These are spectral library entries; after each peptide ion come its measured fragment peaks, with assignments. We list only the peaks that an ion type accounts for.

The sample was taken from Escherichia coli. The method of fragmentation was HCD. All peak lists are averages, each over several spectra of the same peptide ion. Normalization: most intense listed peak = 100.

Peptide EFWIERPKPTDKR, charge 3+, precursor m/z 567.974
120.081; 21 "imm(F)"
159.092; 61 "imm(W)"
175.120; 31 "y1"
249.124; 47 "a2"
259.109; 6 "b2-H2O"
277.119; 8 "b2"
303.215; 100 "y2"
308.675; 8 "y5 2+"
314.136; 4 "internal PTD"
445.188; 10 "b3-H2O"
475.939; 7 "y11 3+"
499.301; 9 "y8 2+"
511.301; 7 "internal ERPK"
561.972; 20 "prec-H2O 3+"
563.822; 24 "y9 2+"
611.853; 4 "y10-NH3 2+"
616.344; 17 "y5"
620.364; 44 "y10 2+"
691.349; 9 "b11-H2O 2+"
704.894; 6 "y11-NH3 2+"
713.404; 61 "y11 2+"
786.938; 5 "y12 2+"
841.493; 7 "y7"
1068.567; 5 "b8-H2O"
Confidence in the match: high

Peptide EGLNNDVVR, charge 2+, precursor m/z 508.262
72.081; 21 "imm(V)"
84.045; 13 "imm(E-H2O)"
86.097; 100 "imm(L/I)"
87.056; 9 "imm(N)"
102.055; 12 "a1"
143.118; 8 "internal GL-CO"
158.092; 5 "y1-NH3"
169.061; 8 "b2-H2O"
171.113; 4 "internal GL"
175.119; 42 "y1"
187.071; 13 "b2"
228.134; 6 "internal LN"
274.187; 22 "y2"
373.256; 13 "y3"
488.283; 13 "y4"
602.327; 18 "y5"
603.339; 5 "y5 iso1"
699.341; 8 "y6-NH3"
716.368; 22 "y6"
Confidence in the match: high

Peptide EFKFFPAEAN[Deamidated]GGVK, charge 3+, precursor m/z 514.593
120.082; 100 "imm(F)"
129.103; 60 "y1-H2O"
130.087; 14 "y1-NH3"
141.103; 14 "internal PA-CO"
147.113; 26 "y1"
169.098; 16 "internal PA"
244.094; 11 "internal AN[Deamidated]G"
249.125; 9 "a2"
298.141; 9 "internal PAE"
303.205; 8 "y3"
360.226; 38 "y4"
422.215; 11 "y9 2+"
475.253; 40 "y5"
546.291; 42 "y6"
657.324; 15 "y7-H2O"
675.334; 37 "y7"
681.342; 50 "b5-H2O"
699.353; 13 "b5"
746.371; 25 "y8"
843.424; 9 "y9"
Confidence in the match: high

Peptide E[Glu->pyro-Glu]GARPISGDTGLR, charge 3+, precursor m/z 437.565
145.061; 12 "internal SG"
158.092; 7 "y1-NH3"
175.119; 33 "y1"
272.148; 8 "y5-H2O 2+"
345.225; 33 "y3"
396.200; 100 "b4"
446.274; 45 "y4"
493.251; 8 "b5"
561.300; 13 "y5"
578.342; 27 "a6"
579.339; 8 "a6 iso1"
606.338; 30 "b6"
618.323; 25 "y6"
687.346; 12 "y7-H2O"
705.356; 26 "y7"
750.389; 7 "b8"
865.413; 8 "b9"
Confidence in the match: high